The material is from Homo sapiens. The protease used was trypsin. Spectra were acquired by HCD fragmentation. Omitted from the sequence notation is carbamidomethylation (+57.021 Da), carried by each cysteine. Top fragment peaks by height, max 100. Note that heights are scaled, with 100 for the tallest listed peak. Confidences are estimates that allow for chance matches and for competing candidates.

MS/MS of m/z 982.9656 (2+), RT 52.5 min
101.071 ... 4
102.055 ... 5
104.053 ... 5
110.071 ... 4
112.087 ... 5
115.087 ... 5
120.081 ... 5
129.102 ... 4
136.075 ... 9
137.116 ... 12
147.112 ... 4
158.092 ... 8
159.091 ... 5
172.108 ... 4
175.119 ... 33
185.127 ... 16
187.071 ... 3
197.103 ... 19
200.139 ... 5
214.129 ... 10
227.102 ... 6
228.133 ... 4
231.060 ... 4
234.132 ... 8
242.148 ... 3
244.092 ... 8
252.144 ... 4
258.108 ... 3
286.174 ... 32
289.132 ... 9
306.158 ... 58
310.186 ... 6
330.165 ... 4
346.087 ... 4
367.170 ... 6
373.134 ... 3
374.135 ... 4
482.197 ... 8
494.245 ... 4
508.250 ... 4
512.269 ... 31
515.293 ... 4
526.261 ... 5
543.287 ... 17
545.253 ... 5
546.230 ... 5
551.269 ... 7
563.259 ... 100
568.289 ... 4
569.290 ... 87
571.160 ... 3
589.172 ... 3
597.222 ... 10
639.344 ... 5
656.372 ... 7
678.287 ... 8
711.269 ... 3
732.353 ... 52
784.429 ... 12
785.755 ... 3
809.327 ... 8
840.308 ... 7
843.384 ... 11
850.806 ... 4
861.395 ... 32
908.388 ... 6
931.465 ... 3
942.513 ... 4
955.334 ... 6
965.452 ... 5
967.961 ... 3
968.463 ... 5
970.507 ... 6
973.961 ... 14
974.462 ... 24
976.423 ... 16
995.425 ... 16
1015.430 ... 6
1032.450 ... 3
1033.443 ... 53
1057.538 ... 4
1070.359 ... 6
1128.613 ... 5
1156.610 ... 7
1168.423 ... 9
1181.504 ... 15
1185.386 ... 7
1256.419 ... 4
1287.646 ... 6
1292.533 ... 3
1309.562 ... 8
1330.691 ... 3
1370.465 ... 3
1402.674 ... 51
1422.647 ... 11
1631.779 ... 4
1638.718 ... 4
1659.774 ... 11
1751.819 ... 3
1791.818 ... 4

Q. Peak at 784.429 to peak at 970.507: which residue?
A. The spacing of 186.078 matches tryptophan (W), whose residue mass is 186.079.

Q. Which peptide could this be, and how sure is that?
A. GRISELQWSVMDQEMR [0.99]

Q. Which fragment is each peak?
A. 175.119 -> y1, 306.158 -> y2, 563.259 -> y4, 678.287 -> y5, 809.327 -> y6, 908.388 -> y7, 995.425 -> y8, 1181.504 -> y9, 1309.562 -> y10, 1422.647 -> y11, 1638.718 -> y13, 1751.819 -> y14, 214.129 -> b2, 543.287 -> b5, 656.372 -> b6, 784.429 -> b7, 970.507 -> b8, 1057.538 -> b9, 1156.610 -> b10, 1287.646 -> b11, 1402.674 -> b12, 1659.774 -> b14, 158.092 -> y1-NH3, 289.132 -> y2-NH3, 545.253 -> y4-H2O, 546.230 -> y4-NH3, 1292.533 -> y10-NH3, 197.103 -> b2-NH3, 310.186 -> b3-NH3, 526.261 -> b5-NH3, 639.344 -> b6-NH3, 515.293 -> a5, 942.513 -> a8, 1128.613 -> a10, 1631.779 -> a14, 973.961 -> prec-H2O²⁺, 974.462 -> prec-NH3²⁺, 242.148 -> int(LQ), 244.092 -> int(DQ), 258.108 -> int(QE), 330.165 -> int(ISE), 373.134 -> int(DQE), 101.071 -> imm Q, 102.055 -> imm E, 104.053 -> imm M, 112.087 -> imm R-NH3, 159.091 -> imm W

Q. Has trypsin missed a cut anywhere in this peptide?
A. missed=1; after R2.

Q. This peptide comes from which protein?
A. Mitotic spindle assembly checkpoint protein MAD1 (MAD1L1, Q9Y6D9), residues 164 to 179.

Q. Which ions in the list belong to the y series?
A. y1, y2, y4, y5, y6, y7, y8, y9, y10, y11, y13 and y14.